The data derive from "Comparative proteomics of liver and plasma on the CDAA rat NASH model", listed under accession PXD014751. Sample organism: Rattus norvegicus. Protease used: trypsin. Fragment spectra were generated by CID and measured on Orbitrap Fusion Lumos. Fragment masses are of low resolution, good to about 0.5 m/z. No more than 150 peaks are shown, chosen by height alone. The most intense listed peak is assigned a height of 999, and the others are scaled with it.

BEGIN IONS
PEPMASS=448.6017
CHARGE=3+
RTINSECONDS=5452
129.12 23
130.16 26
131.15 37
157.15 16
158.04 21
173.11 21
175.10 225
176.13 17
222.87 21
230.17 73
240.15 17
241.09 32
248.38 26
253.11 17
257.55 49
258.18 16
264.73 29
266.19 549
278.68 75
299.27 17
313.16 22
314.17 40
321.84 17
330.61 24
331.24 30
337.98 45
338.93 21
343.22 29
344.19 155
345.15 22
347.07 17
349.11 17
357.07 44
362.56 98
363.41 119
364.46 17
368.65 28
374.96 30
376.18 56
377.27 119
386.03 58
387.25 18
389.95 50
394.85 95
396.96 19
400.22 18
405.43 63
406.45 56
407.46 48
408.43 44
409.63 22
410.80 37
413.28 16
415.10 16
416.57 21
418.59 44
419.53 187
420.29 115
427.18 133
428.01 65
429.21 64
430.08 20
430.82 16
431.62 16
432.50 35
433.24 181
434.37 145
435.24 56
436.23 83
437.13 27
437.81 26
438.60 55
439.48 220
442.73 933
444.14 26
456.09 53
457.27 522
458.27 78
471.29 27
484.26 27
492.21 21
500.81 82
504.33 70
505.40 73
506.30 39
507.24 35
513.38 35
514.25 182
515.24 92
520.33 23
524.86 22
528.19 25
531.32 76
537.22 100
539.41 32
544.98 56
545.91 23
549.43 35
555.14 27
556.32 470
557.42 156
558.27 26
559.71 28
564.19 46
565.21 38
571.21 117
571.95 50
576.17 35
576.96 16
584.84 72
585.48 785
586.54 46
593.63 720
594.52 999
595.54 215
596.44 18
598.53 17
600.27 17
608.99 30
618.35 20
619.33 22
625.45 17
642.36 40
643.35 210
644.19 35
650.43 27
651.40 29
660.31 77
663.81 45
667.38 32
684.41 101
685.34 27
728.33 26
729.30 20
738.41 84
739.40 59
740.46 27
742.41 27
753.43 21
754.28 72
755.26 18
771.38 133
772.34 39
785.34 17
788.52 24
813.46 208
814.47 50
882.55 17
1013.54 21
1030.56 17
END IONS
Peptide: (+229.16)-NLVQESLRR - 0.99
Mods: a TMT 6/10/11-plex tag on the N-terminus
Elemental formula: C54[13C]4H103N18[15N]O17
Calculated mass: 1342.7884 Da
Mass error: -3.8 ppm
Explained intensity: 43%
Bond coverage: 7 of 8
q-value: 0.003
Protein's organism: Rattus norvegicus
Neutral mass: 1342.783 Da
Residues whose order the peaks leave open: S6-L7
Fragment annotation:
175.10	y1
266.19	y4(2+)
331.24	y2
344.19	b1
394.85	y6(2+)
427.18	y3-17
442.73	p-18(3+)
457.27	b2
458.27	b2 iso1
500.81	y8(2+)
514.25	y4-17
531.32	y4
556.32	b3
557.42	b3 iso1
585.48	b8(2+)
643.35	y5-17
644.19	y5-17 iso1
660.31	y5
684.41	b4
685.34	b4 iso1
771.38	y6-17
772.34	y6-17 iso1
813.46	b5
814.47	b5 iso1
1013.54	b7